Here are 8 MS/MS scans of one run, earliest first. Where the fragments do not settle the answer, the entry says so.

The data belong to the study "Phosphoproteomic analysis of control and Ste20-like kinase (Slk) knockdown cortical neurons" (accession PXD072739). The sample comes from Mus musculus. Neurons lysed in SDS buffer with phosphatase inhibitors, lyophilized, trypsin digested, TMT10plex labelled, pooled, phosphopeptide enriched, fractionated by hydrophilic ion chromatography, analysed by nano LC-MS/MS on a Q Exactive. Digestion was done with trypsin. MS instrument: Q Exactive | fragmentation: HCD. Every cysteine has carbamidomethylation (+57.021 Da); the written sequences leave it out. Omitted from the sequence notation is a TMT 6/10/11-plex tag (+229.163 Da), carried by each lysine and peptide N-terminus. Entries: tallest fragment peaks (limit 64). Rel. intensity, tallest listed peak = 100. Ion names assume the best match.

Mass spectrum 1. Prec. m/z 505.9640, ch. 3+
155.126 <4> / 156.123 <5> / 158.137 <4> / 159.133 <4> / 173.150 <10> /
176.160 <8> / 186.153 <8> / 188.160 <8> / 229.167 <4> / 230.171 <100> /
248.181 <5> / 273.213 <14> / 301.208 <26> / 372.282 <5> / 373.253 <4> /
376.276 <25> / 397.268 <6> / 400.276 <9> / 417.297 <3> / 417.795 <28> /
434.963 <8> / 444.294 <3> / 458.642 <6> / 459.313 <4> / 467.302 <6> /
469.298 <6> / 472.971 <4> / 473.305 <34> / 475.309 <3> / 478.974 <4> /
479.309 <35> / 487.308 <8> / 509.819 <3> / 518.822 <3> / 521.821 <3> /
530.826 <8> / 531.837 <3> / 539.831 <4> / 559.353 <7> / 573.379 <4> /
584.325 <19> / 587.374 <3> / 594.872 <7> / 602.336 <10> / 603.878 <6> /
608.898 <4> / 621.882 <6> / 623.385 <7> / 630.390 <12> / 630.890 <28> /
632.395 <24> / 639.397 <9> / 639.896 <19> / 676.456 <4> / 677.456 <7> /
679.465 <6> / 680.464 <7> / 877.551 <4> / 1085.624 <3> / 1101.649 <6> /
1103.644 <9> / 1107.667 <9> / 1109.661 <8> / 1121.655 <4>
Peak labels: 376.28 y_1, 417.80 y_3 2+, 475.31 y_4 2+, 301.21 b_1, 400.28 b_2, 509.82 y_5-H3PO4 2+, 559.35 y_6-H3PO4 2+, 469.30 b_3-H3PO4, 584.33 b_4-H3PO4, 521.82 b_6-H3PO4 2+, 273.21 a_1, 372.28 a_2, 473.31 precursor-H3PO4 3+, 230.17 tag ion
Top hit: AVS[Phospho]DTKK (prob. 0.98)
Chemical formula: C55[13C]12H118N12[15N]3O21P
Calculated mass: 1514.8678 Da

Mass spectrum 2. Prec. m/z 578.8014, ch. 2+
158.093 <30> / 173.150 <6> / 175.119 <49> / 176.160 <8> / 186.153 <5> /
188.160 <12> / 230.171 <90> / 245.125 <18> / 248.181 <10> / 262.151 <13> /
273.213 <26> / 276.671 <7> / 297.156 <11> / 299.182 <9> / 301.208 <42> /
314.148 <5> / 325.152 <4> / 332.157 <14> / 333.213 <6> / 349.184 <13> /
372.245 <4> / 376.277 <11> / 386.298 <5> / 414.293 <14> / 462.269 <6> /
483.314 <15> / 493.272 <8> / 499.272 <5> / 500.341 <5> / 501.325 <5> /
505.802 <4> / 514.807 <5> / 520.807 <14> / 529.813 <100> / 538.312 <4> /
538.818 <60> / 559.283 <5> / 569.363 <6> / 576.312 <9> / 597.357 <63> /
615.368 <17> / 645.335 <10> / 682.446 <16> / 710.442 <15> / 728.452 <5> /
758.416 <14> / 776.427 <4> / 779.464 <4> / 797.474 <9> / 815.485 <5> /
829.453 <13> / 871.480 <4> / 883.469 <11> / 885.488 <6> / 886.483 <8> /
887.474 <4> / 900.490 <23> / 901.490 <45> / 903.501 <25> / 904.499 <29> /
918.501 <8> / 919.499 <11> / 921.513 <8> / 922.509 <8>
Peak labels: 175.12 y_1, 262.15 y_2, 349.18 y_3, 462.27 y_4, 576.31 y_5, 301.21 b_1, 414.29 b_2, 158.09 y_1-NH3, 245.13 y_2-NH3, 332.16 y_3-NH3, 559.28 y_5-NH3, 645.34 y_6-H3PO4, 758.42 y_7-H3PO4, 483.31 b_3-H3PO4, 597.36 b_4-H3PO4, 710.44 b_5-H3PO4, 797.47 b_6-H3PO4, 273.21 a_1, 386.30 a_2, 529.81 precursor-H3PO4 2+, 230.17 tag ion
Top hit: ALS[Phospho]NLSSR (prob. 0.99)
Chemical formula: C42[13C]4H83N13[15N]O18P
Calculated mass: 1155.5852 Da
Species: Mus musculus

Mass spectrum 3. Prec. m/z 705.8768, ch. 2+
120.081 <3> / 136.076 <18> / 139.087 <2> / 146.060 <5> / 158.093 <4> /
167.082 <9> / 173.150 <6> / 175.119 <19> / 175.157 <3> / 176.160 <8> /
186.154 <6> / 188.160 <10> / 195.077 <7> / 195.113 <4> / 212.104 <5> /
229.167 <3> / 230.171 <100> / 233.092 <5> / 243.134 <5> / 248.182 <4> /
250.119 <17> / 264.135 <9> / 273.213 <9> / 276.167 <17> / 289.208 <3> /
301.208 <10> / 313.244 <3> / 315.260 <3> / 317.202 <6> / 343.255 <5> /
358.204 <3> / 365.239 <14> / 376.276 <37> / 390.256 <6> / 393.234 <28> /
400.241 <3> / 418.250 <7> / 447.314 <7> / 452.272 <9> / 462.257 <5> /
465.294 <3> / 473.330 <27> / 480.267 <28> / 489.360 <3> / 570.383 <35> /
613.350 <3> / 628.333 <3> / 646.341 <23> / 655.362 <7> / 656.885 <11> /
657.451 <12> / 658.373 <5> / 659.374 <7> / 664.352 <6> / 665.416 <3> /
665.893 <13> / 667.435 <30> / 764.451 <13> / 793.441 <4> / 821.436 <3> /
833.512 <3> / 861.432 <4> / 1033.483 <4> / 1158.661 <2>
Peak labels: 376.28 y_1, 473.33 y_2, 570.38 y_3, 667.44 y_4, 393.23 b_1, 480.27 b_2, 833.51 y_6-H3PO4, 462.26 b_2-H2O, 646.34 b_4-H3PO4, 365.24 a_1, 452.27 a_2, 656.89 precursor-H3PO4 2+, 136.08 immonium Y, 230.17 tag ion
Top hit: YSPS[Phospho]PPPK (prob. 0.98)
Chemical formula: C57[13C]8H102N11[15N]2O19P
Calculated mass: 1409.7362 Da
Species: Mus musculus

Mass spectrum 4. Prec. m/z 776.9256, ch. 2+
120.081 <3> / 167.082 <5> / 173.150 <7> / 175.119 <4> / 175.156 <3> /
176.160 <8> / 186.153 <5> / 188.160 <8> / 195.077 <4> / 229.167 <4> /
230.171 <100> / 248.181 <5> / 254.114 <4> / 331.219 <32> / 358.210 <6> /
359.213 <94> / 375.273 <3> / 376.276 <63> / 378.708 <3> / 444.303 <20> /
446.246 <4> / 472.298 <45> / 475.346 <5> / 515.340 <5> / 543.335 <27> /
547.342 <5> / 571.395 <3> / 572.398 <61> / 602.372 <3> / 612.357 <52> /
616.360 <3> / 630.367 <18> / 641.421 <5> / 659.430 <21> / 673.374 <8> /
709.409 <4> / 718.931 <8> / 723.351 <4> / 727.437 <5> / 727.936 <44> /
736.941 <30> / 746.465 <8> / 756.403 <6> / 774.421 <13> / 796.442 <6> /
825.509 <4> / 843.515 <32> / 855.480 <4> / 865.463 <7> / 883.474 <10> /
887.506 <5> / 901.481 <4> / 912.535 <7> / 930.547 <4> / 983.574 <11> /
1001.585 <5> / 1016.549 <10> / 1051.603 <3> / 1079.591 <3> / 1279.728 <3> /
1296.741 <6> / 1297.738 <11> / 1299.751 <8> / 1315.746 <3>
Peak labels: 376.28 y_1, 475.35 y_2, 572.40 y_3, 659.43 y_4, 746.47 y_5, 843.52 y_6, 359.21 b_1, 472.30 b_2, 543.34 b_3, 641.42 y_4-H2O, 825.51 y_6-H2O, 912.54 y_7-H3PO4, 983.57 y_8-H3PO4, 612.36 b_4-H3PO4, 709.41 b_5-H3PO4, 796.44 b_6-H3PO4, 883.47 b_7-H3PO4, 1079.59 b_9-H3PO4, 331.22 a_1, 444.30 a_2, 515.34 a_3, 727.94 precursor-H3PO4 2+, 230.17 tag ion
Top hit: EIAS[Phospho]PSSPVK (prob. 0.98)
Chemical formula: C60[13C]8H116N13[15N]2O23P
Calculated mass: 1551.8315 Da
Species: Mus musculus

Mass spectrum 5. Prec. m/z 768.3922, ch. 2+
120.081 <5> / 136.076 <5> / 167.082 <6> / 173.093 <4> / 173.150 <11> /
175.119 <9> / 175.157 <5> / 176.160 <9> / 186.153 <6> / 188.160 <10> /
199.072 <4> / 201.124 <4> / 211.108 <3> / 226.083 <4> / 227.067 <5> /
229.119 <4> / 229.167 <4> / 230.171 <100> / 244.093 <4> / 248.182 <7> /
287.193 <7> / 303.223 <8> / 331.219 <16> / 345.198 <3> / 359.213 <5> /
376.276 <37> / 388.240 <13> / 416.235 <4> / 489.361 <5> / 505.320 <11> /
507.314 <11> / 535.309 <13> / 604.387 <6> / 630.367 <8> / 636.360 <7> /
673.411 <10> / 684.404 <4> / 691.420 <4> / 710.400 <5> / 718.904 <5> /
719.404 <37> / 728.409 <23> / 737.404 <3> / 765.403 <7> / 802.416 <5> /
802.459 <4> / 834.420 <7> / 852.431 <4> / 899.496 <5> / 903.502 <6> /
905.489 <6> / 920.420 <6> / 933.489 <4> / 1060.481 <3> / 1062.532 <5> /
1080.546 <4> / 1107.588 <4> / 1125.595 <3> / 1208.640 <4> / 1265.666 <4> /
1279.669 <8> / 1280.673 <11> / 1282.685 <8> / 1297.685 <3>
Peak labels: 376.28 y_1, 505.32 y_2, 604.39 y_3, 331.22 b_1, 388.24 b_2, 535.31 b_3, 636.36 b_4, 765.40 b_5, 673.41 y_4-H3PO4, 802.46 y_5-H3PO4, 903.50 y_6-H3PO4, 1107.59 y_8-H3PO4, 834.42 b_6-H3PO4, 933.49 b_7-H3PO4, 1062.53 b_8-H3PO4, 303.22 a_1, 507.31 a_3, 737.40 a_5, 719.40 precursor-H3PO4 2+, 120.08 immonium F, 230.17 tag ion
Top hit: TGFTES[Phospho]VEK (prob. 0.99)
Chemical formula: C59[13C]8H109N12[15N]2O24P
Calculated mass: 1534.7686 Da
Species: Mus musculus

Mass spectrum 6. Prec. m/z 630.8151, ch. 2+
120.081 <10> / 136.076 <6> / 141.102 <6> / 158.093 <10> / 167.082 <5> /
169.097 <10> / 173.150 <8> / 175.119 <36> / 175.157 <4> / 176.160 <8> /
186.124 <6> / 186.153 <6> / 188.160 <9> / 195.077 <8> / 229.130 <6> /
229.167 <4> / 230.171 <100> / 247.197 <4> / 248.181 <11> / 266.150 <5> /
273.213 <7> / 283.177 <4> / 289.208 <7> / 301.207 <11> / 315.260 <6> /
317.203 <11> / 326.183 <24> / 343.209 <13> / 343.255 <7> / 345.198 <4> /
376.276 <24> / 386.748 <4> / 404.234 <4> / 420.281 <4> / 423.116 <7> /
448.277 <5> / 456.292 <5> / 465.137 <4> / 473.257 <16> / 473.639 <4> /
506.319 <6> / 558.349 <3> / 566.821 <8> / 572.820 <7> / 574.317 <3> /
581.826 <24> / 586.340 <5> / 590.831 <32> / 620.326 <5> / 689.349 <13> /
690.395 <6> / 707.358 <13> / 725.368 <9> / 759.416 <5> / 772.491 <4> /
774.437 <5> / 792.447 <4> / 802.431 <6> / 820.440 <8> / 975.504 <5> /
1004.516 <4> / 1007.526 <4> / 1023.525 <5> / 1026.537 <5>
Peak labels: 175.12 y_1, 343.21 y_3, 456.29 y_4, 690.40 y_6, 317.20 b_1, 404.23 b_2, 158.09 y_1-NH3, 229.13 y_2-NH3, 326.18 y_3-NH3, 759.42 y_7-H3PO4, 473.26 b_3-H3PO4, 620.33 b_4-H3PO4, 707.36 b_5-H3PO4, 820.44 b_6-H3PO4, 289.21 a_1, 581.83 precursor-H3PO4 2+, 120.08 immonium F, 230.17 tag ion
Top hit: SSS[Phospho]FSLPAR (prob. 0.98)
Chemical formula: C49[13C]4H87N13[15N]O19P
Calculated mass: 1259.6114 Da
Species: Mus musculus

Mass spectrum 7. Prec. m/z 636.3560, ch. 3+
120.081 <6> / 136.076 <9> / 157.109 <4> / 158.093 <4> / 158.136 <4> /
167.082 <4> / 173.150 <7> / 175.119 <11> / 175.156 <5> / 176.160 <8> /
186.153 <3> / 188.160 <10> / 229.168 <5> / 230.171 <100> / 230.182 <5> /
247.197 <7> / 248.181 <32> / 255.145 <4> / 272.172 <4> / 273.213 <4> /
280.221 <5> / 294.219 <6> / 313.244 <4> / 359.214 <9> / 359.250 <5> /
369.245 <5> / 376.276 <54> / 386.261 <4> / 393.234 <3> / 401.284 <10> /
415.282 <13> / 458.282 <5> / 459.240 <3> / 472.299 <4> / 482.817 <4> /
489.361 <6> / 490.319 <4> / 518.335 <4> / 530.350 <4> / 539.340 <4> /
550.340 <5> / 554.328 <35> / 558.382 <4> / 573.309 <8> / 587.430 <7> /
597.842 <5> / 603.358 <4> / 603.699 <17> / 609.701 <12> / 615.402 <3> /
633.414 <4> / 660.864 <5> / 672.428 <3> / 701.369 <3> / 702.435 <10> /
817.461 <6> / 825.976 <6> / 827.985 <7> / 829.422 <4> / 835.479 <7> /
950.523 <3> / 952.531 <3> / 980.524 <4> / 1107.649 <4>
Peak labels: 376.28 y_1, 489.36 y_2, 587.43 b_1, 294.22 b_1 2+, 415.28 b_3 2+, 1107.65 b_5, 554.33 b_5 2+, 597.84 b_6 2+, 359.25 y_1-NH3, 558.38 y_3-H3PO4, 615.40 y_4-H3PO4, 702.44 y_5-H3PO4, 817.46 y_6-H3PO4, 980.52 y_7-H3PO4, 660.86 b_8-H3PO4 2+, 603.70 precursor-H3PO4 3+, 136.08 immonium Y, 230.17 tag ion
Top hit: KLEYDSGS[Phospho]LK (prob. 0.70); alternatively KLEYDS[Phospho]GSLK (prob. 0.30)
Same sequence; the site is what is uncertain.
Species: Mus musculus

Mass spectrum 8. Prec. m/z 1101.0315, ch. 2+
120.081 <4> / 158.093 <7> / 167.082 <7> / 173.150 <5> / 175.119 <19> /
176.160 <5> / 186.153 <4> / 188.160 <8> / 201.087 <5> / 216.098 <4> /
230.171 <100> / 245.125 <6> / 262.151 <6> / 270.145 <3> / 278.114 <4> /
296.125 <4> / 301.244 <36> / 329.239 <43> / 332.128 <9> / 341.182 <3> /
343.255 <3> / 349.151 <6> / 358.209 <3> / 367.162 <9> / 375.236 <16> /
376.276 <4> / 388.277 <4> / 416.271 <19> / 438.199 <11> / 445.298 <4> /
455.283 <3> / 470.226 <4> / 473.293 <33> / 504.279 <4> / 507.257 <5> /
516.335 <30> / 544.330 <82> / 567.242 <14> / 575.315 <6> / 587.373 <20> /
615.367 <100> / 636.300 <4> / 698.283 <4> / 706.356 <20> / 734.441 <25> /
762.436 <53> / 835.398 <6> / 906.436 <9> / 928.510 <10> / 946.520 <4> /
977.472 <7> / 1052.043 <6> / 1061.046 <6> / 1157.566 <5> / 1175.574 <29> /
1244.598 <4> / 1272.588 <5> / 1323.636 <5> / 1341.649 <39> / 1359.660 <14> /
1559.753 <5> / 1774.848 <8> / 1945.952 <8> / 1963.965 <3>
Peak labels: 175.12 y_1, 262.15 y_2, 375.24 y_3, 504.28 y_4, 575.32 y_5, 706.36 y_6, 835.40 y_7, 906.44 y_8, 977.47 y_9, 1175.57 y_11, 329.24 b_1, 416.27 b_2, 473.29 b_3, 544.33 b_4, 615.37 b_5, 762.44 b_6, 158.09 y_1-NH3, 245.13 y_2-NH3, 358.21 y_3-NH3, 1157.57 y_11-H2O, 1244.60 y_12-H3PO4, 1341.65 y_13-H3PO4, 1559.75 y_15-H3PO4, 1774.85 y_18-H3PO4, 455.28 b_3-H2O, 928.51 b_8-H3PO4, 301.24 a_1, 388.28 a_2, 445.30 a_3, 516.34 a_4, 587.37 a_5, 734.44 a_6, 1052.04 precursor-H3PO4 2+, 201.09 int(AE), 216.10 int(SGA), 270.15 int(PTA), 332.13 int(AEM), 341.18 int(PTAA), 470.23 int(PTAAE), 120.08 immonium F, 230.17 tag ion
Top hit: VSGAAFPS[Phospho]PTAAEMAEISR (prob. 0.95)
Chemical formula: C89[13C]4H151N23[15N]O33PS
Calculated mass: 2200.0438 Da
Species: Mus musculus